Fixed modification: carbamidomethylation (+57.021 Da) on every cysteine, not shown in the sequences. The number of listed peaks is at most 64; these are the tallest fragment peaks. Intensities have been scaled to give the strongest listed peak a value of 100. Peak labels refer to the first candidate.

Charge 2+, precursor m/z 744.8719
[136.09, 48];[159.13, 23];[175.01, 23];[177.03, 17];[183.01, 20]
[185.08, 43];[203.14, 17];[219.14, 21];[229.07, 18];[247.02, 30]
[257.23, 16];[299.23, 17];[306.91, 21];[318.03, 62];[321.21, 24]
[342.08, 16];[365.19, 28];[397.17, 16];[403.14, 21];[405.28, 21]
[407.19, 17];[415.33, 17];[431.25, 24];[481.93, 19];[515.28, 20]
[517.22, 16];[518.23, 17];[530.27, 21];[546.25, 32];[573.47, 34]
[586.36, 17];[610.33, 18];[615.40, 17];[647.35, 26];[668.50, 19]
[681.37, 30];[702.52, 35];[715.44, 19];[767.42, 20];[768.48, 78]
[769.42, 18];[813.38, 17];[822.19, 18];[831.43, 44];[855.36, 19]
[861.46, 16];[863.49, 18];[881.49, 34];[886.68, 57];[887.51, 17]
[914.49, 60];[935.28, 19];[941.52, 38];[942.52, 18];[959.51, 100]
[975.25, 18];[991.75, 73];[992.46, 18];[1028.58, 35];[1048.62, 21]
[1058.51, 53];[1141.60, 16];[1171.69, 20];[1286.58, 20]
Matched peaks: y4 (573.47), y5 +E (702.52), y6 +E (831.43), y7 +Q (959.51), y8 +V (1058.51), y9 +L (1171.69), y9 2+ (586.36), b2 +AM (203.14), b3 +D (318.03), b4 +L (431.25), b5 +V (530.27), y6-H2O (813.38), a2 (175.01), a4 (403.14), y1 or b2-H2O (185.08), y10 or b11-H2O (1286.58)
Peptide call: AMDLVQEEFLQR(+10), firm
Molecular formula: C58[13C]6H103N13[15N]4O21S
Cleavages seen: 7 of 11
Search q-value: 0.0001
Protein: MYG1 exonuclease (MYG1, Q9HB07)
Protein's organism: Homo sapiens
Observed mass: 1487.729 Da

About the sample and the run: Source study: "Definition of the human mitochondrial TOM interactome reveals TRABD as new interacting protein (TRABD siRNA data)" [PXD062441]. The biological material was derived from Homo sapiens. Recorded for this sample: strain: HEK293 Flp-In T-REx; material: whole cell lysate; medium: SILAC DMEM high glucose with 10% dialyzed FBS; time: 72 h after siRNA transfection; silac mix: TRABD siRNA versus non-targeting siRNA. The protease here was trypsin. Spectra were recorded on Orbitrap Ascend using HCD fragmentation. Fragment masses are of low resolution, good to about 0.5 m/z.